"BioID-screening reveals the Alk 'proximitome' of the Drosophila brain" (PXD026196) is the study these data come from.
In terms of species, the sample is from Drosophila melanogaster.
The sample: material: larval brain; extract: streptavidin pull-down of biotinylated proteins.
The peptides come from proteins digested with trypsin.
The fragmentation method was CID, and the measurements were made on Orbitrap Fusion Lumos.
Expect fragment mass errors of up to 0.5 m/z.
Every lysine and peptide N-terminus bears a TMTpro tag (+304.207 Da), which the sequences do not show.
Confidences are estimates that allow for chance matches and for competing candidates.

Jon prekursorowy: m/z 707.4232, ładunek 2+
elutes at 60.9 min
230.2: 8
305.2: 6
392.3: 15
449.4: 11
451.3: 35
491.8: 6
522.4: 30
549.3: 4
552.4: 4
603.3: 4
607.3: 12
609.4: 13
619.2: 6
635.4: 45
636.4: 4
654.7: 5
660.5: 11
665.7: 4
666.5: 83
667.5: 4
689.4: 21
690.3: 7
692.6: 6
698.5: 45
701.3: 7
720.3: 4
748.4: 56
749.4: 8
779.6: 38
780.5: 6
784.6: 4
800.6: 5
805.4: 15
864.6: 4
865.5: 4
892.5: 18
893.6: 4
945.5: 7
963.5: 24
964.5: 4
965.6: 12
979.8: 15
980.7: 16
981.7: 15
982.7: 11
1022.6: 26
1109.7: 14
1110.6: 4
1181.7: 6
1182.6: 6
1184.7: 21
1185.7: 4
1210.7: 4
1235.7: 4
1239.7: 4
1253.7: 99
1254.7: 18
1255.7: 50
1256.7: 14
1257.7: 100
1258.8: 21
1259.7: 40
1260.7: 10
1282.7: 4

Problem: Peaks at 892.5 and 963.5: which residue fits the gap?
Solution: Subtraction gives 71.0, which matches the residue mass of alanine (A) (71.0).

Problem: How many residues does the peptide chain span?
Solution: A total of 8 residues.

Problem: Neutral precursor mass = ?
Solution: The value is 1412.832 Da, the product of (m/z − 1.00728) and 2.

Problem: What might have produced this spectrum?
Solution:
#1 SGWLGSAK | firm

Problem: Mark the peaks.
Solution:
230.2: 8 n/a
305.2: 6 n/a
392.3: 15 b1
449.4: 11 b2
451.3: 35 y1
491.8: 6 n/a
522.4: 30 y2
549.3: 4 n/a
552.4: 4 n/a
603.3: 4 n/a
607.3: 12 a3
609.4: 13 y3
619.2: 6 n/a
635.4: 45 b3
636.4: 4 b3 M+1
654.7: 5 n/a
660.5: 11 n/a
665.7: 4 n/a
666.5: 83 y4
667.5: 4 y4 M+1
689.4: 21 n/a
690.3: 7 n/a
692.6: 6 n/a
698.5: 45 parent-H2O^2+
701.3: 7 n/a
720.3: 4 n/a
748.4: 56 b4
749.4: 8 b4 M+1
779.6: 38 y5
780.5: 6 y5 M+1
784.6: 4 n/a
800.6: 5 n/a
805.4: 15 b5
864.6: 4 a6
865.5: 4 n/a
892.5: 18 b6
893.6: 4 b6 M+1
945.5: 7 b7-H2O
963.5: 24 b7
964.5: 4 b7 M+1
965.6: 12 y6
979.8: 15 n/a
980.7: 16 n/a
981.7: 15 n/a
982.7: 11 n/a
1022.6: 26 y7
1109.7: 14 n/a
1110.6: 4 n/a
1181.7: 6 n/a
1182.6: 6 n/a
1184.7: 21 n/a
1185.7: 4 n/a
1210.7: 4 n/a
1235.7: 4 n/a
1239.7: 4 n/a
1253.7: 99 n/a
1254.7: 18 n/a
1255.7: 50 n/a
1256.7: 14 n/a
1257.7: 100 n/a
1258.8: 21 n/a
1259.7: 40 n/a
1260.7: 10 n/a
1282.7: 4 n/a

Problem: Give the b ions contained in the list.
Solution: b1, b2, b3, b4, b5, b6 and b7.